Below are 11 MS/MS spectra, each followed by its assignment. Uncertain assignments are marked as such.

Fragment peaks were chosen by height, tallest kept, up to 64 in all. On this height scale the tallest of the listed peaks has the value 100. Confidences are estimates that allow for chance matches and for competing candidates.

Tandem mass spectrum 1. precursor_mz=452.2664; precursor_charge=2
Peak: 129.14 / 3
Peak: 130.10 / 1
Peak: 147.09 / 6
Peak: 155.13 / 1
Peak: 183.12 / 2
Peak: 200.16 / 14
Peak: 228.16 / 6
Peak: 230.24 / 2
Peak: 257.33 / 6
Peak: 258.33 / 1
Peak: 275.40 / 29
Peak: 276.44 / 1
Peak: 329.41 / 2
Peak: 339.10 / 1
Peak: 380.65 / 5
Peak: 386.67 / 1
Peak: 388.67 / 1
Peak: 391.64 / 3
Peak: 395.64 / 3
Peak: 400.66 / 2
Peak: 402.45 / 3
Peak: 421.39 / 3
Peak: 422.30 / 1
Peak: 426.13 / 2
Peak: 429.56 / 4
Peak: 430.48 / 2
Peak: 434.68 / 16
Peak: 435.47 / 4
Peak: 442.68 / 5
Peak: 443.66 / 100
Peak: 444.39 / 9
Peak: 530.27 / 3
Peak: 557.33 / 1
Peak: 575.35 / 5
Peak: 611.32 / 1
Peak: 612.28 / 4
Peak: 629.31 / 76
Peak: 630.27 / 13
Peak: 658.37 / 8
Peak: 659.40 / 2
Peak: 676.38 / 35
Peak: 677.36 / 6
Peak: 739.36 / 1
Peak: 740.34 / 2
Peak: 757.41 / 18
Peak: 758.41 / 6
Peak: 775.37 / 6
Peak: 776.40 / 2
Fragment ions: y_1+ = 147.09 | y_2+ = 275.40 | y_5+ = 575.35 | y_6+ = 676.38 | b_2+ = 228.16 | b_6+ = 629.31 | b_7+ = 757.41 | y_1-H2O+ = 129.14 | y_6-H2O+ = 658.37 | b_6-NH3+ = 612.28 | a_2+ = 200.16 | precursor-H2O++ = 443.66 | b_6+ M+1 = 630.27 | y_6+ M+1 = 677.36 | b_7+ M+1 = 758.41
Assignment: NITKGDKK
Match confidence: 80%
Other possibilities: none
Precursor neutral mass: 902.518 Da

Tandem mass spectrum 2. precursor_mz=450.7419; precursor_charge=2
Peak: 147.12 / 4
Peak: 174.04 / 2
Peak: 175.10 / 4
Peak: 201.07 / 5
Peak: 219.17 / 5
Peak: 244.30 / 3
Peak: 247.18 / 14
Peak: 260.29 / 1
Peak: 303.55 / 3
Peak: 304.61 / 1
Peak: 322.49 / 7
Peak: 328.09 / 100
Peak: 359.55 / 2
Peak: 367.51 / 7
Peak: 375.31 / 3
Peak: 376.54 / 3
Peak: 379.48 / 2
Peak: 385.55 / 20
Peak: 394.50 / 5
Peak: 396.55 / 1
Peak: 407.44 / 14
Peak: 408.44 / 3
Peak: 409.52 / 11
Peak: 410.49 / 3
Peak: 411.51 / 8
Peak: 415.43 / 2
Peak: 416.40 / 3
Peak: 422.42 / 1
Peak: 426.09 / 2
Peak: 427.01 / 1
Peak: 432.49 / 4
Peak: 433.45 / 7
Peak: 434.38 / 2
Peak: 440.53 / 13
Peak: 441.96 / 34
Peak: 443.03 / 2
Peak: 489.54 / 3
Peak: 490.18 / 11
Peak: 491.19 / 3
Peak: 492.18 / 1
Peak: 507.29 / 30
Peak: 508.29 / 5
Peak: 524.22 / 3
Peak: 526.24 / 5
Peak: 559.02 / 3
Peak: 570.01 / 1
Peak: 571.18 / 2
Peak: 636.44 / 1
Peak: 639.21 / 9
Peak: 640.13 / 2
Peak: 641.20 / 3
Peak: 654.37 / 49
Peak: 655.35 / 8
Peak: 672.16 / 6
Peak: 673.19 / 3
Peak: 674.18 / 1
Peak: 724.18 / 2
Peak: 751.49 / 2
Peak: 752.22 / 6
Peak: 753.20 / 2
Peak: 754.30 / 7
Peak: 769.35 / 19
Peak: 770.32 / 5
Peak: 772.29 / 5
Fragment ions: y_1+ = 147.12 | y_6+ = 772.29 | b_6+ = 754.30 | precursor-H2O++ = 441.96
Assignment: QMFPHLK
Match confidence: 25%
Other possibilities: KDPQAVDK, 10%
The evidence is split between these peptides.
Precursor neutral mass: 899.469 Da

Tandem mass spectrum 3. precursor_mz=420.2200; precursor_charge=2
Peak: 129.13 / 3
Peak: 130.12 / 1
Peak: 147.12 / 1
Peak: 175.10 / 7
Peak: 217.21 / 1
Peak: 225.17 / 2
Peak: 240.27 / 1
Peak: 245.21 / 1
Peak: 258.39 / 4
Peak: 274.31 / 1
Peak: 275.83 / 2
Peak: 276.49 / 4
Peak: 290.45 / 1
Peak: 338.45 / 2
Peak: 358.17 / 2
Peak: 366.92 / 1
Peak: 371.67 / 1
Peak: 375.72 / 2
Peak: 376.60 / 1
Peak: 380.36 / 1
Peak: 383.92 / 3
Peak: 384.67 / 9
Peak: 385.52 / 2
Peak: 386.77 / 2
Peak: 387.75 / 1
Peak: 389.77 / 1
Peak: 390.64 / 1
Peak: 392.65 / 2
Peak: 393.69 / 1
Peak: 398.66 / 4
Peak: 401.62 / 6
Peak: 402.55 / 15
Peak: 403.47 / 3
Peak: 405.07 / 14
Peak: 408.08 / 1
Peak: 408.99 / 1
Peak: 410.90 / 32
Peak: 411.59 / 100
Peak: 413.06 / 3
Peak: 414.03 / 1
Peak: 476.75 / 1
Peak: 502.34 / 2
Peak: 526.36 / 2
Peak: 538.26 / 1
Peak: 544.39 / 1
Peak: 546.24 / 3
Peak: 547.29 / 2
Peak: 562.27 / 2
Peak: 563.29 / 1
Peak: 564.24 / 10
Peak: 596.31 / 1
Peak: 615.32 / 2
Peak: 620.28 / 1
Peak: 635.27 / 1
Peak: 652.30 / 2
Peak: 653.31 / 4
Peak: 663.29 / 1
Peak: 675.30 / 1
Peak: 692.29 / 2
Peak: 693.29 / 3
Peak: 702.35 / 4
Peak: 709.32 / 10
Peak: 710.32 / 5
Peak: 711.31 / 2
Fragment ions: y_3+ = 405.07 | y_4+ = 502.34 | y_5+ = 615.32 | y_6+ = 702.35 | b_2+ = 225.17 | b_5+ = 564.24 | b_6+ = 693.29 | y_1-H2O+ = 129.13 | b_5-H2O+ = 546.24 | precursor-H2O++ = 411.59
Assignment: HSLPEEK
Match confidence: 80%
Other possibilities: none
Precursor neutral mass: 838.425 Da

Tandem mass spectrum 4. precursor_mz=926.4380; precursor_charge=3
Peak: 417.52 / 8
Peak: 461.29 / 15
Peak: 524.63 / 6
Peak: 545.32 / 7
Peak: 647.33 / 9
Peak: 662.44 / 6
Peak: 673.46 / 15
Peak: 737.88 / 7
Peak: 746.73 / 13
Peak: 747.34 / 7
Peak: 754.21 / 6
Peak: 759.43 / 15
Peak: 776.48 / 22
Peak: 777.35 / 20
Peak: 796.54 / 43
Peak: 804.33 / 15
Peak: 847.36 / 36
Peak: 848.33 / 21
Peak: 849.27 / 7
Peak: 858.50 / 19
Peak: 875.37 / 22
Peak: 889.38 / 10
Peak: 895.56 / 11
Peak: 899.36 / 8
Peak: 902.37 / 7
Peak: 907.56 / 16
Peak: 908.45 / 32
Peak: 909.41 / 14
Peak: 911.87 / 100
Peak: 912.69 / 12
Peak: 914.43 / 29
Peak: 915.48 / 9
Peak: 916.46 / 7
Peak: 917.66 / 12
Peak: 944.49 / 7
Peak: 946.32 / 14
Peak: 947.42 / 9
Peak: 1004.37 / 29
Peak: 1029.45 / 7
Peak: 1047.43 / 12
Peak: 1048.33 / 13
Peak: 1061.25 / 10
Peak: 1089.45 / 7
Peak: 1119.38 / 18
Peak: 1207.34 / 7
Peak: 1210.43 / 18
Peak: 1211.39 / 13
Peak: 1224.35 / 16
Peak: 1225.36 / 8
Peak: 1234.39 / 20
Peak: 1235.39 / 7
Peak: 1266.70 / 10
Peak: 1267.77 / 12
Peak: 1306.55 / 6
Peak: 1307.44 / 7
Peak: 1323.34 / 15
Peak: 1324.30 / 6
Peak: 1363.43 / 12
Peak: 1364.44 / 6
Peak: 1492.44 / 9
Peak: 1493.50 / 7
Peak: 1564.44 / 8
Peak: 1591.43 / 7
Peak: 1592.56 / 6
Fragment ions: none made
Assignment: no reliable match
Precursor neutral mass: 2776.292 Da

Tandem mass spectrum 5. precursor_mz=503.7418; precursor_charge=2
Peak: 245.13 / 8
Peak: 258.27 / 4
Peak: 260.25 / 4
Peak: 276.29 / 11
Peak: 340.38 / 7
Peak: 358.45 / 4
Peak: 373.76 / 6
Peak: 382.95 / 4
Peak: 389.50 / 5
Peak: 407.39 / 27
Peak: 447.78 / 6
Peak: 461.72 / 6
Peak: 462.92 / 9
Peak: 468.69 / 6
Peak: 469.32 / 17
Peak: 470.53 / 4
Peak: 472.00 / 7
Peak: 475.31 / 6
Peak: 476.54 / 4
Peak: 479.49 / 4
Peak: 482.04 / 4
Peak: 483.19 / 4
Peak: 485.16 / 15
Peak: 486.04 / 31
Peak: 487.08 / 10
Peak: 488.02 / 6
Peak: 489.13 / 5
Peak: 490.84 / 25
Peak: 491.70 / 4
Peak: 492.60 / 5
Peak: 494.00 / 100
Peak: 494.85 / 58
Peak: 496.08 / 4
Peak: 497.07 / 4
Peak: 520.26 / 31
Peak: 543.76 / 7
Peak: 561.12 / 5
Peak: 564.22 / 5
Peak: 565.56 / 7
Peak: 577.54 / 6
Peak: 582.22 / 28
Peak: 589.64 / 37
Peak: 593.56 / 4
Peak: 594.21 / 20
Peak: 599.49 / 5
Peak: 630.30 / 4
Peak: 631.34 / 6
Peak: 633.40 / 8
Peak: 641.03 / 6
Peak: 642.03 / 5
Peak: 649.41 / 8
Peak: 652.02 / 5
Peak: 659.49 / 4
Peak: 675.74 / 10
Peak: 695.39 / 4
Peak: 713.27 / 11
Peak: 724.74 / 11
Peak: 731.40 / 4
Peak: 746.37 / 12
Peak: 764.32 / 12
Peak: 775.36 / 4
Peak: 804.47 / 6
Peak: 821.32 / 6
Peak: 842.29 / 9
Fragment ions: y_2+ = 276.29 | y_3+ = 407.39 | y_4+ = 520.26 | y_5+ = 649.41 | y_6+ = 764.32 | b_6+ = 731.40 | y_5-H2O+ = 631.34 | y_6-H2O+ = 746.37 | b_4-H2O+ = 469.32 | b_5-H2O+ = 582.22 | b_6-H2O+ = 713.27 | b_7-H2O+ = 842.29
Assignment: ELDELMEK
Match confidence: 80%
Other possibilities: none
Precursor neutral mass: 1005.469 Da

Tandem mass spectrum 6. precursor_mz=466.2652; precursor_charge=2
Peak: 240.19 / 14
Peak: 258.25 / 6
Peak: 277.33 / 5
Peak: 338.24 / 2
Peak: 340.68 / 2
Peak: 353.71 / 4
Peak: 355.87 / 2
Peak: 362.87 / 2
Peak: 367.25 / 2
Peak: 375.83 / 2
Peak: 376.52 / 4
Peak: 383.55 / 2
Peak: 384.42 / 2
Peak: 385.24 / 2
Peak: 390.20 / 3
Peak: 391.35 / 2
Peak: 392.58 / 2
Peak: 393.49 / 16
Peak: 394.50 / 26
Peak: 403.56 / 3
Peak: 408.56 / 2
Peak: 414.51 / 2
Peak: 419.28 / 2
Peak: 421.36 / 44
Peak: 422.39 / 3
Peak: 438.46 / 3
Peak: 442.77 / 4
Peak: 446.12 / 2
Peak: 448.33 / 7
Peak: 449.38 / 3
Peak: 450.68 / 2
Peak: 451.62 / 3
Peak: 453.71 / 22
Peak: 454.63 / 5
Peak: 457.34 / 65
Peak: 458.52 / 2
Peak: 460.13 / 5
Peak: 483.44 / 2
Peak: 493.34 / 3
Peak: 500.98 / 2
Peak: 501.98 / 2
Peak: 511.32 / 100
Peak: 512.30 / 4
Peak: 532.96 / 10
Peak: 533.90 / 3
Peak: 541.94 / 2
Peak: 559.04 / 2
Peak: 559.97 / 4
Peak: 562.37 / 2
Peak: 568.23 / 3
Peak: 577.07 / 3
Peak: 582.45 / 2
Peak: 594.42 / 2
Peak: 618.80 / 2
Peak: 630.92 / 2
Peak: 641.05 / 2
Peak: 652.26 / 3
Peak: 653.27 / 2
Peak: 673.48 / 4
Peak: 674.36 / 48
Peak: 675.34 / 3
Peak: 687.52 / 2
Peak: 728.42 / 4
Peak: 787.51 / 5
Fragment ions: y_5+ = 511.32 | y_6+ = 674.36 | y_7+ = 787.51 | y_7++ = 394.50 | b_3+ = 258.25 | b_4+ = 421.36 | b_7+ = 728.42 | y_5-H2O+ = 493.34 | b_3-H2O+ = 240.19 | precursor-H2O++ = 457.34 | b_4+ M+1 = 422.39 | y_5+ M+1 = 512.30 | y_6+ M+1 = 675.34
Assignment: GSLYPPLGK
Match confidence: 85%
Other possibilities: none
Modifications: none | Elemental formula: C44H70N10O12 | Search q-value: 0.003 | From protein: Malic enzyme (BEMITA_LOCUS8305, A0A9P0C904) | Precursor neutral mass: 930.516 Da

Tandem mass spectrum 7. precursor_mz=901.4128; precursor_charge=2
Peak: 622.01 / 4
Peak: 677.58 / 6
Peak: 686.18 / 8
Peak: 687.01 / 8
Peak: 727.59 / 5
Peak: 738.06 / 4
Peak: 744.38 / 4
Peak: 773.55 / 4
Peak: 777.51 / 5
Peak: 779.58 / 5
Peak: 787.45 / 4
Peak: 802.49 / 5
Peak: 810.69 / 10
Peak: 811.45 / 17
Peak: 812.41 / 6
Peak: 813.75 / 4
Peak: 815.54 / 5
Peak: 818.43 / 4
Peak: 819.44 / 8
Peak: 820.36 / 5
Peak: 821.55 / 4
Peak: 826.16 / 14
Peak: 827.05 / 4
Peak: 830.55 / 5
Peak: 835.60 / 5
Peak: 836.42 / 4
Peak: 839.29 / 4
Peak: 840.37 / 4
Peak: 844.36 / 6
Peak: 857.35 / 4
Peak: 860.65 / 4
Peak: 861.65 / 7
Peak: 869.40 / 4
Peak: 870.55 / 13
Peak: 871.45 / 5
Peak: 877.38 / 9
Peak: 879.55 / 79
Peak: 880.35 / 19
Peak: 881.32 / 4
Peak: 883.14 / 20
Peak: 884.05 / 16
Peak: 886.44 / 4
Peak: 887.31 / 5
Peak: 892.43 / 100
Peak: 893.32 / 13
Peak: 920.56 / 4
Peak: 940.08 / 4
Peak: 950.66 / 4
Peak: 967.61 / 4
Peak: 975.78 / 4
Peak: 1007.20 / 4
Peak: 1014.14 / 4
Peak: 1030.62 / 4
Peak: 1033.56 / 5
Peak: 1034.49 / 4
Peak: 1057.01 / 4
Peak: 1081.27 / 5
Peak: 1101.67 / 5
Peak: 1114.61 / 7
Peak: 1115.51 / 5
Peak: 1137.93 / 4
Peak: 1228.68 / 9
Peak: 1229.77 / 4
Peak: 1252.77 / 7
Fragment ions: none made
Assignment: unknown
Precursor neutral mass: 1800.811 Da

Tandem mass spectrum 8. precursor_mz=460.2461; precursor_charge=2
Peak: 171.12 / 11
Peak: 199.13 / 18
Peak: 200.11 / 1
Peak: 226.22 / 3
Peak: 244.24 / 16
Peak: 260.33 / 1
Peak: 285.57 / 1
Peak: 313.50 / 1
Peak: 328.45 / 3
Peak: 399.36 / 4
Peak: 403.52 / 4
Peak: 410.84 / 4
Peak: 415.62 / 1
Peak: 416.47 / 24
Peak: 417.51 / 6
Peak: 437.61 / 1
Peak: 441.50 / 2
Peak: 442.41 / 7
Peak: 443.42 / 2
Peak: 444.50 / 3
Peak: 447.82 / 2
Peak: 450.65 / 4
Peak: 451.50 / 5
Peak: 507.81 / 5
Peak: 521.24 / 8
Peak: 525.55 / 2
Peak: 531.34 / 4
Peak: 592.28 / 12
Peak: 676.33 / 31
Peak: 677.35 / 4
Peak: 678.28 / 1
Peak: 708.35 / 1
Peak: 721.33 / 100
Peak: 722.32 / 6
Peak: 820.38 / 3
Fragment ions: y_5+ = 521.24 | y_6+ = 592.28 | y_7+ = 721.33 | y_8+ = 820.38 | y_8++ = 410.84 | b_2+ = 199.13 | b_4+ = 399.36 | a_2+ = 171.12 | y_7+ M+1 = 722.32
Assignment: VVEAPGGYK
Match confidence: 75%
Other possibilities: none
Precursor neutral mass: 918.478 Da

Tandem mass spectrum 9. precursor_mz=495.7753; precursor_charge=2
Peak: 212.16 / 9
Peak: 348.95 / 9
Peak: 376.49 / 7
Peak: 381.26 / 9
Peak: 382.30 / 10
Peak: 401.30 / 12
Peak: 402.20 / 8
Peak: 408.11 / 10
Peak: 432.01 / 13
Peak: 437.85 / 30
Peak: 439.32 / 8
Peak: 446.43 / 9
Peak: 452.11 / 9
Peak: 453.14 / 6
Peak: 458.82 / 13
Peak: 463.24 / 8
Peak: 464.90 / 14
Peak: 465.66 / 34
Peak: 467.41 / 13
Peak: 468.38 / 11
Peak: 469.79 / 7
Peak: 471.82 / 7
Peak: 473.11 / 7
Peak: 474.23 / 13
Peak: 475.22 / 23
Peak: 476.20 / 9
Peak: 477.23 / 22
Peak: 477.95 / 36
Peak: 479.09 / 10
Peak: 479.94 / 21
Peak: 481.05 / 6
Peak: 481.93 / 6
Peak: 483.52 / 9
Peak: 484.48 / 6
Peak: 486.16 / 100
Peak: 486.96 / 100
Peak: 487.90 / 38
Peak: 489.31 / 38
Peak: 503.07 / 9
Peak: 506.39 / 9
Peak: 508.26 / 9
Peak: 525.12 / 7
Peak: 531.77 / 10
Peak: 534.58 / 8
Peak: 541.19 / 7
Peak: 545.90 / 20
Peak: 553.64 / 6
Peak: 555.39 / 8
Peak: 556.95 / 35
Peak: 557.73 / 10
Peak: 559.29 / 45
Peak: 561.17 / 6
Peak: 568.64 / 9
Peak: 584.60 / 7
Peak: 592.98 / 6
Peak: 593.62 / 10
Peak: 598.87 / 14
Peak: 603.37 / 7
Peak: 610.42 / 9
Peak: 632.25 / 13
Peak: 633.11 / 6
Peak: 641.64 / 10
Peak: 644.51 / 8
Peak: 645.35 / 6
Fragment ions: none made
Assignment: no peptide assigned
Precursor neutral mass: 989.536 Da

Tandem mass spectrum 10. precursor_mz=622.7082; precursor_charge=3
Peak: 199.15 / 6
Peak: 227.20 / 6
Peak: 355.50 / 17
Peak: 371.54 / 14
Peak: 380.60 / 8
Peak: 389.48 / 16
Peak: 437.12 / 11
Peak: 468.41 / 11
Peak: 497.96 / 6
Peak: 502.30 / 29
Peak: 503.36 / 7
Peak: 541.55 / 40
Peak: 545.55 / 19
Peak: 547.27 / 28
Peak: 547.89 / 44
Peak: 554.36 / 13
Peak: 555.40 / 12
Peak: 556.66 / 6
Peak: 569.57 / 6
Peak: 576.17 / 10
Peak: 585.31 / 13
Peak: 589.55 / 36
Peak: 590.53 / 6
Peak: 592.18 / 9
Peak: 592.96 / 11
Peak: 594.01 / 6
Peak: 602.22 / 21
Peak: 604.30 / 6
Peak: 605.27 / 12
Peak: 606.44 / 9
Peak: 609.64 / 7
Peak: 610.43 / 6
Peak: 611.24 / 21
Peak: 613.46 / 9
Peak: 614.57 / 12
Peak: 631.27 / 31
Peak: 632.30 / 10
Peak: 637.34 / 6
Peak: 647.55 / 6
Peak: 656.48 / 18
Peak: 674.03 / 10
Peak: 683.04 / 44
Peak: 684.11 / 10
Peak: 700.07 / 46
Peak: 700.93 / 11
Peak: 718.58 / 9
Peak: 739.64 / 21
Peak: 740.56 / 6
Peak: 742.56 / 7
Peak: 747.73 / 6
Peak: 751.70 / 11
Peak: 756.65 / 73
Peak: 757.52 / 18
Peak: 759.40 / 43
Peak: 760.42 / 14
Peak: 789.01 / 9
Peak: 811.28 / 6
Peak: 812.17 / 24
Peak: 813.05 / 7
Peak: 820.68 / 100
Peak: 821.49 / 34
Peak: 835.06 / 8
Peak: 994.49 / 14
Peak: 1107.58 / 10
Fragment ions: none made
Assignment: no confident match
Precursor neutral mass: 1865.103 Da

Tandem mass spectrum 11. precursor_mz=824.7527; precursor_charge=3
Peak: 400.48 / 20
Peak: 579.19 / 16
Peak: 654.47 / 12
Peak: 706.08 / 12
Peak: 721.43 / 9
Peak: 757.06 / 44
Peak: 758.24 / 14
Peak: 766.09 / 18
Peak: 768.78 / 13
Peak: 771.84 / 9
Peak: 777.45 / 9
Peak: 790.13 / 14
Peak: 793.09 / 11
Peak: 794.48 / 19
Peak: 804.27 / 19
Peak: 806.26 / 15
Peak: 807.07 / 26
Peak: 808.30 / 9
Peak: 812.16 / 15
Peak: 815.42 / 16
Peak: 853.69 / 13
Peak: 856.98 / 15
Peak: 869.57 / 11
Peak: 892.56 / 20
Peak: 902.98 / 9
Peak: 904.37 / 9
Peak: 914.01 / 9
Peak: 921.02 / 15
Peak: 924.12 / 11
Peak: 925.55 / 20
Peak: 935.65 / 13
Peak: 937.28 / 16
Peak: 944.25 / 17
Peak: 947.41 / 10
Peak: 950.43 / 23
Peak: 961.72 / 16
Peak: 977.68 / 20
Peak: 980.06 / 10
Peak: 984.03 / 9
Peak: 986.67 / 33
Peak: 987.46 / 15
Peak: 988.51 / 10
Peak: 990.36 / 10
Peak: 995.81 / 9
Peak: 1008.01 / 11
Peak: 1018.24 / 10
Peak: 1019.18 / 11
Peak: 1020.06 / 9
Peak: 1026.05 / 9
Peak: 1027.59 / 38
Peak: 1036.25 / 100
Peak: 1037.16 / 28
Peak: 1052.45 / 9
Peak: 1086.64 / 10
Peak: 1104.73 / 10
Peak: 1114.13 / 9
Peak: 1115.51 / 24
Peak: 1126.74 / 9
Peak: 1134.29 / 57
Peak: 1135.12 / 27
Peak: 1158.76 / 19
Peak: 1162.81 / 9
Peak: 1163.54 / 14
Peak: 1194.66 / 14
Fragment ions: none made
Assignment: not identified
Precursor neutral mass: 2471.236 Da

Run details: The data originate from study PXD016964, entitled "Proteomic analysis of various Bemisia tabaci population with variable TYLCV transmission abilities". The biological material was derived from Bemisia tabaci. Sample details: material: whole adult insects; medium: cotton seedlings. Protease used: trypsin. Run on LTQ Orbitrap Velos. Expect fragment mass errors of up to 0.5 m/z.